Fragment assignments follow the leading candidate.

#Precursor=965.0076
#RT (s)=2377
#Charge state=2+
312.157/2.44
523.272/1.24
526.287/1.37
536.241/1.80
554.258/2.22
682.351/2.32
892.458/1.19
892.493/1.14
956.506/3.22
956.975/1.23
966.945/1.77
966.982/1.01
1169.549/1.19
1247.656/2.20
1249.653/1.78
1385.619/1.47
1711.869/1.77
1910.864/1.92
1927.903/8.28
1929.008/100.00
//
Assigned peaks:
- precursor, 1929.008
- precursor-NH3 2+, 956.506
- b6, 682.351
- b5, 554.258
- y12, 1247.656
- b5-H2O, 536.241
- b16, 1711.869
- b8, 892.493
ID: HDTSLKPISVSYNPATAK [60%]
Precursor neutral mass: 1928.001 Da

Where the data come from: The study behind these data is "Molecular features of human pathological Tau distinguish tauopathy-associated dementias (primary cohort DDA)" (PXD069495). The origin of the sample is Homo sapiens. Sample conditions: material: cerebral cortex; clinical group: chronic traumatic encephalopathy; extract: sarkosyl-insoluble fraction. Proteins were digested with trypsin. Measurements were performed with timsTOF Pro as the instrument.